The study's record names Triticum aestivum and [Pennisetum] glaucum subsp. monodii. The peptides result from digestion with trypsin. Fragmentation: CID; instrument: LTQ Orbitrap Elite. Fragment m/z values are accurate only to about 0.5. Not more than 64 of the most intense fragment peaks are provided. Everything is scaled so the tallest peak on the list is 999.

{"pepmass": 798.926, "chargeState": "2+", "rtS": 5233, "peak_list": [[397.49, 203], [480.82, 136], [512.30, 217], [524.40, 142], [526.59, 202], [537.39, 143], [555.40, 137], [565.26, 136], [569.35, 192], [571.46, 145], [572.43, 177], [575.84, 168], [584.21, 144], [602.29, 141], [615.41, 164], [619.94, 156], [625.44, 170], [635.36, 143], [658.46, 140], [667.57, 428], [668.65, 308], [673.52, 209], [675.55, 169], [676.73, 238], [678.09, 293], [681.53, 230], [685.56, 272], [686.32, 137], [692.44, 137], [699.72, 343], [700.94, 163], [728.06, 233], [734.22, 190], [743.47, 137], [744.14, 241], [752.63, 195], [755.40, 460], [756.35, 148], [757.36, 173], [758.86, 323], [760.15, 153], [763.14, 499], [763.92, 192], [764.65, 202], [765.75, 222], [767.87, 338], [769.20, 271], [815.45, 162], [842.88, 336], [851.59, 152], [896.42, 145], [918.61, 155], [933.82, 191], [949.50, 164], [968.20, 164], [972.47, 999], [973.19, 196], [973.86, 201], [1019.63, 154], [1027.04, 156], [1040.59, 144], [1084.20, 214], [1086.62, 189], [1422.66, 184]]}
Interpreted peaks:
| m/z | ion |
|---|---|
| 972.47 | y9 |
| 512.30 | b5 |
| 673.52 | y6 |
| 397.49 | b4 |
| 1422.66 | b14 |
| 572.43 | y5 |
| 625.44 | b6 |
Top candidate: LLAVDIPMATGPDQR 98%
Molecular formula: C69H117N19O22S | Calculated monoisotopic mass: 1595.8341 Da | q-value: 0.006 | Observed mass: 1595.837 Da | Order taken from the database: L1-V4, P7-A9, G11-Q14